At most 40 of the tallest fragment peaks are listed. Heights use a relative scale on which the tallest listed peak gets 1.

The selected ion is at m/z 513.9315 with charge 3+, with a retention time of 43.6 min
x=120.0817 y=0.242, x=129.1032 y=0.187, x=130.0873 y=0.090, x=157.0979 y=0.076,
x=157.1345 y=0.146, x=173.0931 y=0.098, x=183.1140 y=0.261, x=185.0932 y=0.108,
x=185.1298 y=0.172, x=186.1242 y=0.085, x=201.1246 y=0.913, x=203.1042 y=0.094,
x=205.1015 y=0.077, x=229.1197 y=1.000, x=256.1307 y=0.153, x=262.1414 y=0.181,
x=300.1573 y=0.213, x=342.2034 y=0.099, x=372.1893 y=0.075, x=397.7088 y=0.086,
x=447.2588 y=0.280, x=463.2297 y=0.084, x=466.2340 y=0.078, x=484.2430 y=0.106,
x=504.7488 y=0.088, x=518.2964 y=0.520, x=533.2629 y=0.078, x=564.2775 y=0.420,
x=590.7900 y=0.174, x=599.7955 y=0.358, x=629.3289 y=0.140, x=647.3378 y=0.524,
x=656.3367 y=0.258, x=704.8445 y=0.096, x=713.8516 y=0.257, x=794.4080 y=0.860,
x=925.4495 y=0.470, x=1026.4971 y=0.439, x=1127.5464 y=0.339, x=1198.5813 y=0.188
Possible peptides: {"IDLATTMFEAGKDK": 0.99}
Modified residues: none
Calculated mass: 1538.7650 Da
Explained intensity: 92%
Bonds covered: 11 of 13
Protein match: PDZ domain-containing protein GIPC2 (GIPC2, Q8TF65)
Protein positions: 263-276
Organism: Homo sapiens
Observed mass: 1538.773 Da
Fragment annotation: imm F 120.08; y1-H2O 129.10; y1-NH3 130.09; internal-LA-CO 157.13; internal-AT 173.09; internal-TT-H2O 185.09; internal-LA 185.13; internal-GK 186.12; a2 201.12; internal-TT 203.10; b2 229.12; y2 262.14; internal-DLA 300.16; b3 342.20; internal-AGKD 372.19; y7++ 397.71; y4 447.26; y8++ 463.23; y9-H2O++ 504.75; y5 518.30; y10++ 564.28; y11-H2O++ 590.79; y11++ 599.80; y6-H2O 629.33; y6 647.34; y12++ 656.34; y13-H2O++ 704.84; y13++ 713.85; y7 794.41; y8 925.45; y9 1026.50; y10 1127.55; y11 1198.58

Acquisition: Material from Homo sapiens was analysed. Fragment ions were generated by HCD.